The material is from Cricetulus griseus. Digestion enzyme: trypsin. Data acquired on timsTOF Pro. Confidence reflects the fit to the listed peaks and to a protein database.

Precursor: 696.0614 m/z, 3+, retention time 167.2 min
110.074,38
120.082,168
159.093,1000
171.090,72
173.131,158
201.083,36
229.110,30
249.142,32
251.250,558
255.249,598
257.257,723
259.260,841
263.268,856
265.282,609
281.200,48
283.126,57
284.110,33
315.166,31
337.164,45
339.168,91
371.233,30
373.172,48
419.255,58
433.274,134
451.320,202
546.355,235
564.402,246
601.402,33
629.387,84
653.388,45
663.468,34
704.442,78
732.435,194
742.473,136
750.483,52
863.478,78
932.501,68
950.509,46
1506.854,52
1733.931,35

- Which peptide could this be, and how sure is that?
  [TMTpro]-QLWMSLGDTWLK[TMTpro] (0.99)

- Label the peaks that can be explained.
  159.093 imm W | 373.172 internal SLGD | 433.274 b1 | 451.320 y1 | 546.355 b2 | 564.402 y2 | 704.442 a3 | 732.435 b3 | 750.483 y3 | 863.478 b4 | 932.501 b5-H2O | 950.509 b5

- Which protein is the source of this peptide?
  Epidermal growth factor receptor kinase substrate 8 (H671_8g19417, A0A061I028), residues 406 to 417 (shared; other genes: 1).

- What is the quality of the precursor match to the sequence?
  Taking 696.0599 as the calculated m/z, the error equals +2.2 ppm.

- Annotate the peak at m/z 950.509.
  The ion at m/z 950.509 is b5, corresponding to the first 5 residues (QLWMS), charge 1+.